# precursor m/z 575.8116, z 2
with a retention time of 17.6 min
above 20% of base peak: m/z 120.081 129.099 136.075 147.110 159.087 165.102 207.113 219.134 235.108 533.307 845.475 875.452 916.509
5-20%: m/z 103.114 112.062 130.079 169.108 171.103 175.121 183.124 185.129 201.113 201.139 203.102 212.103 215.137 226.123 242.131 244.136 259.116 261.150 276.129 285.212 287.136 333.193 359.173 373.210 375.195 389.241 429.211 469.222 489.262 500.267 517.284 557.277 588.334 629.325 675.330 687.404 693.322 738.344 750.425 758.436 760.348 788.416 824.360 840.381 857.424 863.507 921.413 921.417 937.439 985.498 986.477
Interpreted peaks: 147.11: y1 +K, 389.24: y3 +LE, 588.33: y5 +AQ, 687.40: y6 +V, 758.44: y7 +A, 845.48: y8 +S, 916.51: y9 +A, 235.11: b2 +AY, 875.45: b9, 500.27: y4-NH3, 986.48: b10-H2O, 207.11: a2, 136.08: Y immonium
First choice: AYASAVAQLEK
Est. probability: 0.99
Lower-ranked matches: -
Modified residues: none; Calculated mass: 1149.6030 Da; Mass error: +4.9 ppm; Matched intensity: 31%; Bond coverage: 8 of 10; Precursor neutral mass: 1149.609 Da; Order not fixed by the main ion series: A1-Y2, A7-Q8

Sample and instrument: Cleavage enzyme: trypsin.